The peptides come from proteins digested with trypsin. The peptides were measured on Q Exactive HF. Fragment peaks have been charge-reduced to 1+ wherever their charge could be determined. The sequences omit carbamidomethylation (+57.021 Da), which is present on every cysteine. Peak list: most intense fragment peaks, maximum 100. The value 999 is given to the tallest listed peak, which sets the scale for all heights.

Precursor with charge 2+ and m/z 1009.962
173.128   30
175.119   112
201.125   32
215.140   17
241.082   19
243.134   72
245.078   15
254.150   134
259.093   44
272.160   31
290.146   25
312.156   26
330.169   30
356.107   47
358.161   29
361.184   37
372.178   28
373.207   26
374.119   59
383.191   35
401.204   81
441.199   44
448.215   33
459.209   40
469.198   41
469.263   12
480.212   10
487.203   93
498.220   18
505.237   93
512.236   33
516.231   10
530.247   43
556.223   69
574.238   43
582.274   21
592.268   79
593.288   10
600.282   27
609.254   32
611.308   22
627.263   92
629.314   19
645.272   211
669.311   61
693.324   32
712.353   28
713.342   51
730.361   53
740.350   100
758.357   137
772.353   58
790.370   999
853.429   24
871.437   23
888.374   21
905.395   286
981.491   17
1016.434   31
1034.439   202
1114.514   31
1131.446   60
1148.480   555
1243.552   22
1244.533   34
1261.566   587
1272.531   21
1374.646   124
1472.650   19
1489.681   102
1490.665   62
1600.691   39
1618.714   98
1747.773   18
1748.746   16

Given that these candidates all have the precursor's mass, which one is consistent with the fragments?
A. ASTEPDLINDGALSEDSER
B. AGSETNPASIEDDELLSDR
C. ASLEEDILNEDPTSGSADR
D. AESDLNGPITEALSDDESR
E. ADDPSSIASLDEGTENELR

ASLEEDILNEDPTSGSADR, option C. Matching the b and y ions to the spectrum gives 1 for A, 3 for B, 23 for C, 2 for D and 1 for E.

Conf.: very strong
Interpreted peaks:
y1	175.119
y2	290.146
y3	361.184
y4	448.215
y5	505.237
y6	592.268
y7	693.324
y8	790.370
y9	905.395
y10	1034.439
y11	1148.480
y12	1261.566
y13	1374.646
y14	1489.681
y15	1618.714
y16	1747.773
b3	272.160
b4	401.204
b5	530.247
b6	645.272
b7	758.357
b8	871.437
b10	1114.514
y8-H2O	772.353
y9-NH3	888.374
y10-H2O	1016.434
y11-NH3	1131.446
y12-H2O	1243.552
y12-NH3	1244.533
y14-NH3	1472.650
y15-H2O	1600.691
b3-H2O	254.150
b4-H2O	383.191
b5-H2O	512.236
b6-H2O	627.263
b7-H2O	740.350
b8-H2O	853.429
a4	373.207
a7	730.361
internal-SL-CO	173.128
internal-SL	201.125
internal-LE-CO	215.140
internal-EE-H2O	241.082
internal-LE	243.134
internal-ED	245.078
internal-EE	259.093
internal-SLE-H2O	312.156
internal-SLE	330.169
internal-EED-H2O	356.107
internal-EDI	358.161
internal-LEE	372.178
internal-EED	374.119
internal-SLEE	459.209
internal-LEED	487.203